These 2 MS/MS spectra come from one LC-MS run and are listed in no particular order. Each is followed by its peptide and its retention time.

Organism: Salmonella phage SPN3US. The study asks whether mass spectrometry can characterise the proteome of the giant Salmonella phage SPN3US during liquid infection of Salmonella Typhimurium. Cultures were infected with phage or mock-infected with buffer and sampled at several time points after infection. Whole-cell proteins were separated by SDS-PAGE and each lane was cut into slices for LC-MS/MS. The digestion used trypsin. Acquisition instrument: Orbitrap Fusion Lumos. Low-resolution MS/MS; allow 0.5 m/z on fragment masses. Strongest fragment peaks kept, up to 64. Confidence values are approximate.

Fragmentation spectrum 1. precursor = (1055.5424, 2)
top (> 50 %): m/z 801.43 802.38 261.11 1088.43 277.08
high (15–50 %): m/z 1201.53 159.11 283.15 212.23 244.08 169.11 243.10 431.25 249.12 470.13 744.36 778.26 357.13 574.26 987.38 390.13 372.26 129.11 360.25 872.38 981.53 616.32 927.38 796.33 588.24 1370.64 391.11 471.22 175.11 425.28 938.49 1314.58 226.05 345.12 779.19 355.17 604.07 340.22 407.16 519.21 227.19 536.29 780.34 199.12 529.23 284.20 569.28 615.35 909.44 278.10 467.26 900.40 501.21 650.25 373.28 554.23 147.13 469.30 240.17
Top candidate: EFLENYLLTDQGLE[Methyl]AVNK
Reliability: 0.90
Labelled peaks:
ion	m/z
y2	261.11
y10	1088.43
b2	277.08
y11	1201.53
y2-NH3	244.08
y2-H2O	243.10
y4	431.25
a2	249.12
y7	744.36
b6-H2O	778.26
y5	574.26
y9	987.38
b3	390.13
b3-H2O	372.26
y1-H2O	129.11
y3	360.25
y8	872.38
b5-NH3	616.32
b6	796.33
y12	1314.58
b4	519.21
b5-H2O	615.35
b7	909.44
b4-H2O	501.21
y1	147.13
tR = 86.0 min

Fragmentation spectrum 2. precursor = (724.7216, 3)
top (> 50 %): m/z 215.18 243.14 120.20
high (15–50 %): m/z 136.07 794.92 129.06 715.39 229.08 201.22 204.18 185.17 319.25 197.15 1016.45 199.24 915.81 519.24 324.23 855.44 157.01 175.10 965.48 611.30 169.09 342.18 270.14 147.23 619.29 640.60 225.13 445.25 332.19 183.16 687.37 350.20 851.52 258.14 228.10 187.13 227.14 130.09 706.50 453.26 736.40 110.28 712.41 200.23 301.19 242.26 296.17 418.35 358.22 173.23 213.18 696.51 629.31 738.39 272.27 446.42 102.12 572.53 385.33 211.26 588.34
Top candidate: ELVELLW[Dioxidation]LKGDEPVTVDGK
Reliability: 0.85
Lower-ranked matches: none of these (prob. 0.15)
Labelled peaks:
ion	m/z
a2	215.18
b2	243.14
y14^2+	794.92
y1-H2O	129.06
y7	715.39
y2	204.18
y3	319.25
y10	1016.45
y16^2+	915.81
y5	519.24
b3-H2O	324.23
y17^2+	965.48
y16^3+	611.30
b3	342.18
y1	147.23
b2-H2O	225.13
y15^2+	851.52
y2-NH3	187.13
b4-H2O	453.26
y3-H2O	301.19
y4	418.35
y7^2+	358.22
y12^2+	629.31
y13^2+	738.39
a1	102.12
tR = 87.4 min